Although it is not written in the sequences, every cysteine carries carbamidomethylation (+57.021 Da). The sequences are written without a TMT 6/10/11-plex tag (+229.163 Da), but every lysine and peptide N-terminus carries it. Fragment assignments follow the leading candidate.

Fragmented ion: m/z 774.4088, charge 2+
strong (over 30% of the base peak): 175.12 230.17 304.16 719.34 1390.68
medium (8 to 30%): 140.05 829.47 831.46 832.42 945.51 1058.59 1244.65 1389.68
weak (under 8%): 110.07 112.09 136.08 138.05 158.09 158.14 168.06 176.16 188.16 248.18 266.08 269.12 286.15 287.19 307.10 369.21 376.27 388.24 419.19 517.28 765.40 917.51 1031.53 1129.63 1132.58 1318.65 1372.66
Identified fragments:
175.12: y1 +R
304.16: y2 +E
419.19: y3 +D
829.47: y7
1031.53: y9 +SD
1132.58: y10 +T
287.19: b1 +G
517.28: b3 +ET
719.34: b5 +SD
832.42: b6 +I
945.51: b7 +I
1058.59: b8 +L
1129.63: b9 +A
1244.65: b10 +D
158.09: y1-NH3
286.15: y2-H2O
388.24: a2
917.51: a7
765.40: p-H2O²⁺
112.09: immonium R-NH3
230.17: intact tag
Rank 1: GETSDIILADER
Confidence: 99%
PTMs: only the fixed ones | Theoretical neutral mass: 1546.8042 Da | Bonds covered: 10 of 11 | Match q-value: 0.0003 | Source protein: PLAT domain-containing protein (NEMVEDRAFT_v1g60205, A7RES4) | Residues: 603-614 | Taxon: Nematostella vectensis | Neutral mass: 1546.803 Da | Order not shown by the fragments: S4-D5

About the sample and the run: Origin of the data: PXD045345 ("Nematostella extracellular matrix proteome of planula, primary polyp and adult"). The sample comes from Nematostella vectensis. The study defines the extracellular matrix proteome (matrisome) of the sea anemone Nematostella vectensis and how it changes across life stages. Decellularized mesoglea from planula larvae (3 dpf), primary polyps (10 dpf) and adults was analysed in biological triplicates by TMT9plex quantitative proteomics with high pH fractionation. The sample: material: decellularized mesoglea (extracellular matrix). Proteolysis: trypsin. Acquired on Q Exactive.